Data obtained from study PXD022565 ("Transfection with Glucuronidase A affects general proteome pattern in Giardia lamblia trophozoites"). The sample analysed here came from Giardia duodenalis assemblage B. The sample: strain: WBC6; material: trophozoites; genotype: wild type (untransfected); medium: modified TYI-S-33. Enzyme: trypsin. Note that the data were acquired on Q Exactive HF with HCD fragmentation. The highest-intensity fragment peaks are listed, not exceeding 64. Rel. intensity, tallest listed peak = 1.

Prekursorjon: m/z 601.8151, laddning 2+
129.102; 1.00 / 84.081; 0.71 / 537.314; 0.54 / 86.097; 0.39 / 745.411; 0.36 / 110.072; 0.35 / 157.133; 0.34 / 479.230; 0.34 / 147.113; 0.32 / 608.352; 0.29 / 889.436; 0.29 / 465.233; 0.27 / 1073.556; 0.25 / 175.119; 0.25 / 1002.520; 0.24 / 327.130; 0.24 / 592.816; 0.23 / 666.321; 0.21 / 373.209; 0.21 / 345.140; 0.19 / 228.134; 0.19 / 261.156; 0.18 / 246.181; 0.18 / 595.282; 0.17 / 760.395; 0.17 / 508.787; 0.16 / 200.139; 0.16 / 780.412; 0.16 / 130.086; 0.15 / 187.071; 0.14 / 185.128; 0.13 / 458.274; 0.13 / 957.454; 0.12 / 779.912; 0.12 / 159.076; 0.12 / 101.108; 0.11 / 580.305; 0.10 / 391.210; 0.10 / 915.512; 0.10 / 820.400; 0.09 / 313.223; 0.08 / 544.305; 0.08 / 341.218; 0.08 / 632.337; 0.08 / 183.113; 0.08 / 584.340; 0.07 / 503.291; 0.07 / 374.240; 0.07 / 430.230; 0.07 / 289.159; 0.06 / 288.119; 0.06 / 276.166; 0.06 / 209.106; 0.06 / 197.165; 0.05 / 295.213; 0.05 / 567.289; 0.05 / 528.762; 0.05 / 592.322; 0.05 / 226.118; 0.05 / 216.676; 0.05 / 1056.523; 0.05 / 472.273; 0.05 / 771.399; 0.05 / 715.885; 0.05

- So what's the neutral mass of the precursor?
  Evaluating 2 × (m/z − 1.00728) gives 1201.616 Da.

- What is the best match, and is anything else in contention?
  DATGIHAPGHVK - firm

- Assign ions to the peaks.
  * 84.08 = immonium K-NH3
* 86.10 = immonium L/I
* 101.11 = immonium K
* 110.07 = immonium H
* 129.10 = y1-H2O
* 130.09 = y1-NH3
* 147.11 = y1
* 159.08 = a2
* 187.07 = b2
* 226.12 = internal APG
* 246.18 = y2
* 288.12 = b3
* 327.13 = b4-H2O
* 345.14 = b4
* 373.21 = y7++
* 391.21 = internal PGHV
* 479.23 = b10++
* 508.79 = y10++
* 528.76 = b11++
* 537.31 = y5
* 544.31 = y11++
* 567.29 = a6
* 592.82 = precursor-H2O++
* 595.28 = b6
* 608.35 = y6
* 666.32 = b7
* 745.41 = y7
* 820.40 = b9
* 915.51 = y9
* 957.45 = b10
* 1056.52 = b11